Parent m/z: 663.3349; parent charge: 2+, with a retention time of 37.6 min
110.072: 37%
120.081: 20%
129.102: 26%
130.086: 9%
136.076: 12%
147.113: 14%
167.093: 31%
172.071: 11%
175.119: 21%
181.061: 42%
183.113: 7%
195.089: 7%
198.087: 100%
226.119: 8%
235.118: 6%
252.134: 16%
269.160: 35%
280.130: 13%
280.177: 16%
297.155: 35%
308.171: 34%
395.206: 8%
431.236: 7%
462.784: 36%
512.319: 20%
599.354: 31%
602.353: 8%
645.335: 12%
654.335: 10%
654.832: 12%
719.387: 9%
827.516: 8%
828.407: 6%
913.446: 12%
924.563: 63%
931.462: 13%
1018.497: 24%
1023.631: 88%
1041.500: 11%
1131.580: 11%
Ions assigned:
imm. H 110.072
imm. Y 136.076
a1 167.093
y1 175.119
b1 195.089
a2 280.177
b2 308.171
b3 395.206
y5-NH3 645.335
parent-H2O 2+ 654.335
parent-NH3 2+ 654.832
y6 719.387
y8-H2O 913.446
y8 931.462
y9 1018.497
y10 1131.580
Candidate peptides:
* [+57.0215]-HLSPDGQYVPR: possible
* H[+57.0215]LSPDGQYVPR: possible
The fragments leave the site open.
Species: Mus musculus

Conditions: organism=Mus musculus. Experimental condition: strain: C57BL/6; material: jejunum enterocytes. The peptides come from proteins digested with trypsin. Fragmentation by HCD.